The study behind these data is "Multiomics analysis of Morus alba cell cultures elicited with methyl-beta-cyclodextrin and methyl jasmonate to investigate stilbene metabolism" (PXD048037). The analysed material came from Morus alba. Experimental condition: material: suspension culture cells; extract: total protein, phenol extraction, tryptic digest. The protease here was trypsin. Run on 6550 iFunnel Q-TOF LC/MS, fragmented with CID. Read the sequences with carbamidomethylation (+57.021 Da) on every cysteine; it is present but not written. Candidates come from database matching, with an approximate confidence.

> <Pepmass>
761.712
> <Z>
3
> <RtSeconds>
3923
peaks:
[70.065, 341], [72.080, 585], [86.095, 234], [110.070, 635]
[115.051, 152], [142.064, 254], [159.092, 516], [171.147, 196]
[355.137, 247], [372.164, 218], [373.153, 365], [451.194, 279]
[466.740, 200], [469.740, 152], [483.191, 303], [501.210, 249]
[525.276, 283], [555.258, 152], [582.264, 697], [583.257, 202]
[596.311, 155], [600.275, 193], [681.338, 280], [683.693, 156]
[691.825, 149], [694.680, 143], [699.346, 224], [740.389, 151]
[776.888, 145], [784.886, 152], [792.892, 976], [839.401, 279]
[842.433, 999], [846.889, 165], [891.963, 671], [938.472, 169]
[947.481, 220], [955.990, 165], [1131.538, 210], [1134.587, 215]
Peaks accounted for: 525.276 -> y5, 596.311 -> y6 +A, 839.401 -> y8 +QD, 938.472 -> y9 +V, 469.740 -> y9(2+), 1134.587 -> y11 +PV, 792.892 -> y15(2+), 842.433 -> y16(2+) +V, 891.963 -> y17(2+) +V, 955.990 -> y18(2+) +Q, 373.153 -> b3 +EGW, 501.210 -> b4 +Q, 600.275 -> b5 +V, 699.346 -> b6 +V, 947.481 -> y18-NH3(2+), 355.137 -> b3-H2O, 483.191 -> b4-H2O, 582.264 -> b5-H2O, 583.257 -> b5-NH3, 681.338 -> b6-H2O, 1131.538 -> b10-H2O, 372.164 -> internal GWQ, 451.194 -> internal PTHD, 70.065 -> Imm-P, 72.080 -> Imm-V, 86.095 -> Imm-L/I, 110.070 -> Imm-H, 159.092 -> Imm-W
Call: EGWQVVPTHDPVVQDAANHAL
Probability correct: 0.90
Alternatives: none in contention
Modifications: none
Elemental formula: C101H151N29O32
Theoretical neutral mass: 2282.1080 Da
Bond coverage: 9 of 20
Protein: Cysteine proteinase inhibitor (L484_024003, W9RNY7)
Location: 150-170